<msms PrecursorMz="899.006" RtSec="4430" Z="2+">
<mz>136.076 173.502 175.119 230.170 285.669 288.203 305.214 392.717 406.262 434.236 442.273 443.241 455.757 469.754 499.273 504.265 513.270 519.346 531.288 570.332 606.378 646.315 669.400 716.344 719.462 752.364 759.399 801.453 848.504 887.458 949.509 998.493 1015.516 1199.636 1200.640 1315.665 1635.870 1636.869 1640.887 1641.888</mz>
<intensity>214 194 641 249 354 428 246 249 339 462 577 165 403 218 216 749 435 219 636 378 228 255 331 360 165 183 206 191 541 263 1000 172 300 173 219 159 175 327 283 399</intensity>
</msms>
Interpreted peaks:
mz,ion
949.509,y9
175.119,y1
848.504,b5
406.262,b1
305.214,cleaved tag
606.378,b3
519.346,b2
136.076,Imm-Y
719.462,b4
Match: (+304.21)-TLSLEPGASLYVSR
Confidence: 90%
Modifications: a TMTpro tag on the N-terminus | Formula: C74[13C]7H134N18[15N]2O25 | Cleavages seen: 6 of 13 | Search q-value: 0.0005 | Residues whose order the peaks leave open: P6-S13

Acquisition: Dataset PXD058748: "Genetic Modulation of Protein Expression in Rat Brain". The sample comes from Rattus norvegicus. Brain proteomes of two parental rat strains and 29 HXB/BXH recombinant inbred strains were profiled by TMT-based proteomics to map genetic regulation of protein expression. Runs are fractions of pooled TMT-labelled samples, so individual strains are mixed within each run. Sample details: material: whole brain. Enzyme: trypsin. Note that the data were acquired on Orbitrap Fusion with HCD fragmentation.